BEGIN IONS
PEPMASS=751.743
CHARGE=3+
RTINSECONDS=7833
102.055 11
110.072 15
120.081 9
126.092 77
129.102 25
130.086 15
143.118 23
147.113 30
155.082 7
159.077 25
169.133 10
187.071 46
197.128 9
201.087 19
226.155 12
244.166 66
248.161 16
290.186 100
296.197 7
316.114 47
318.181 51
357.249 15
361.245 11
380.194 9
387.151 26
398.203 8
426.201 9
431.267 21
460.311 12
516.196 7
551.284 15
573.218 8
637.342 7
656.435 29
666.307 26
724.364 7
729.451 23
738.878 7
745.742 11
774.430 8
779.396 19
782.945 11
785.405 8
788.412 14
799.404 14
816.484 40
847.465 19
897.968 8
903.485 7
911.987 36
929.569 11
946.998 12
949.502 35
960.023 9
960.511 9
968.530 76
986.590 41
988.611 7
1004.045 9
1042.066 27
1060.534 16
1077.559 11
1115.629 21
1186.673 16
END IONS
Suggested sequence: [+42.0106]-KFLEEATRVSQEHPVVLTK 0.55; K[+42.0106]FLEEATRVSQEHPVVLTK 0.35
Precursor neutral mass: 2252.207 Da
Explained peaks (top candidate):
a2	290.186
y17²⁺	968.530
b2	318.181
y16²⁺	911.987
y1	147.113
y6	656.435
y18²⁺	1042.066
y1-H2O	129.102
a1	143.118
b3	431.267
y15²⁺	847.465
internal-EA	201.087
y2	248.161
Imm-H	110.072
y1-NH3	130.086
b13²⁺	799.404
b16²⁺	946.998
y4	460.311
y14²⁺	782.945
y3	361.245
precursor-H2O³⁺	745.742
Imm-E	102.055
internal-PV-CO	169.133
Imm-F	120.081
internal-PV	197.128
y17-NH3²⁺	960.023
y14-NH3²⁺	774.430
internal-PVV	296.197

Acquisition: Source organism: Homo sapiens. Recorded for this sample: method: Q Exactive, LC-MS/MS. The protease used was trypsin. MS/MS fragmentation: HCD.